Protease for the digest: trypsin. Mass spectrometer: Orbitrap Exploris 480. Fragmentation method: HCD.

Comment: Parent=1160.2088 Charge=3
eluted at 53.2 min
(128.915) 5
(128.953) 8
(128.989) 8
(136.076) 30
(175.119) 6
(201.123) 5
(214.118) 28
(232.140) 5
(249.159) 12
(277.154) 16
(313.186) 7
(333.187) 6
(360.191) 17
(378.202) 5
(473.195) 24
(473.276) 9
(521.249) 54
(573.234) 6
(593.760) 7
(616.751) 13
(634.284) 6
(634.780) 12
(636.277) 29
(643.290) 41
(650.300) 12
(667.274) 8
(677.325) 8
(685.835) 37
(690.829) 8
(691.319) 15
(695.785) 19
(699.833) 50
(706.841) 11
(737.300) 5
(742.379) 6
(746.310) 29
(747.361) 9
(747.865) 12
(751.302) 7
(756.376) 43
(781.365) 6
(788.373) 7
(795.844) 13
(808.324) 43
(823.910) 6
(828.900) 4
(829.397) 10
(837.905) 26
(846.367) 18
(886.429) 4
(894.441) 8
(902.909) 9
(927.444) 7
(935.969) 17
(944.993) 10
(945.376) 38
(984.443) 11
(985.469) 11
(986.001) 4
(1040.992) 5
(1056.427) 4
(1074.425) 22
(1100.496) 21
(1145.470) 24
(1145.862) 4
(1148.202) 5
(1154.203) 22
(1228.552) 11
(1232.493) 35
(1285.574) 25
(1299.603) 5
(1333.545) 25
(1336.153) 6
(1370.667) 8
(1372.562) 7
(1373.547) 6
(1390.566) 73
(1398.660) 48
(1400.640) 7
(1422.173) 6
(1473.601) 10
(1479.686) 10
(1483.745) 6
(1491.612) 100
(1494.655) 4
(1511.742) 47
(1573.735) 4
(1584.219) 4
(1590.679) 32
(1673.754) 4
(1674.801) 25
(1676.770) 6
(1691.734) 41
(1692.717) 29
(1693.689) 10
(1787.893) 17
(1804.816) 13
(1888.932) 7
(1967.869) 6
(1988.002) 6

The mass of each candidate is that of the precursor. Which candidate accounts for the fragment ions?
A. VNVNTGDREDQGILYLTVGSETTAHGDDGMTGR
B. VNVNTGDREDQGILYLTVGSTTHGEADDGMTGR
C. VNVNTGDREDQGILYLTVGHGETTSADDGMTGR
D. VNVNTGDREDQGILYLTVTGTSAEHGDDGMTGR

Pick D, VNVNTGDREDQGILYLTVTGTSAEHGDDGMTGR. b and y ions with a match: 41 for A, 39 for B, 37 for C and 49 for D.

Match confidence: 99%
Ions assigned: 136.076: imm Y, 175.119: y1, 201.123: TV internal, 214.118: b2, 232.140: y2, 249.159: LY-CO internal, 277.154: LY internal, 313.186: b3, 333.187: y3, 360.191: YLT-H2O internal, 378.202: YLT internal, 473.195: y9++, 521.249: y5, 573.234: y11++, 616.751: y12++, 634.284: b12-H2O++, 634.780: b12-NH3++, 636.277: y6, 643.290: b12++, 667.274: y13++, 690.829: b13-H2O++, 691.319: b13-NH3++, 695.785: y14++, 699.833: b13++, 737.300: y15-H2O++, 746.310: y15++, 747.865: b14-NH3++, 751.302: y7, 756.376: b14++, 795.844: y16++, 808.324: y8, 828.900: b15-H2O++, 829.397: b15-NH3++, 837.905: b15++, 846.367: y17++, 894.441: b16++, 902.909: y18++, 935.969: b17-H2O++, 945.376: y9, 984.443: y19++, 985.469: b9, 986.001: b18-NH3++, 1040.992: y20++, 1074.425: y10, 1100.496: b10, 1145.470: y11, 1154.203: prec-H2O+++, 1228.552: b11, 1232.493: y12, 1285.574: b12, 1333.545: y13, 1336.153: b25++, 1370.667: a13, 1372.562: y14-H2O, 1373.547: y14-NH3, 1390.566: y14, 1398.660: b13, 1422.173: b27++, 1473.601: y15-H2O, 1479.686: b28++, 1483.745: a14, 1491.612: y15, 1511.742: b14, 1590.679: y16, 1674.801: b15, 1691.734: y17, 1787.893: b16, 1804.816: y18, 1888.932: b17, 1967.869: y19, 1988.002: b18